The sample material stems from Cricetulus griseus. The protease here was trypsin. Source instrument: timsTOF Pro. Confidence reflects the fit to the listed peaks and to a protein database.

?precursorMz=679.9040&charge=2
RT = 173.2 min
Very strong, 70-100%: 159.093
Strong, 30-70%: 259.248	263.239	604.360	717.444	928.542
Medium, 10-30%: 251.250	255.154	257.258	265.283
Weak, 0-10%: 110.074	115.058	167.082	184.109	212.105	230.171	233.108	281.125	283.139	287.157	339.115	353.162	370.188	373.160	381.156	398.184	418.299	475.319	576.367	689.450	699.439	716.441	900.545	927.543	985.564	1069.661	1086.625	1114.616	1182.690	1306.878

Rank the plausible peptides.
[TMTpro]-LGELPNWIL
Confidence: very strong, 98%
Close rivals: -

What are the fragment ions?
159.093 imm(W); 717.444 b4; 928.542 b6; 604.360 b3; 900.545 a6; 689.450 a4; 1114.616 b7; 576.367 a3; 418.299 b1; 475.319 b2; 1086.625 a7; 398.184 int. PNW; 699.439 b4-H2O

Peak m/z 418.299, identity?
You are looking at b1 at m/z 418.299, which corresponds to the first residue (L), charge 1+.

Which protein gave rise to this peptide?
ATP synthase F(0) complex subunit f, mitochondrial (I79_017884, G3I383), residues 88 to 96; number of other genes with the same peptide: 1.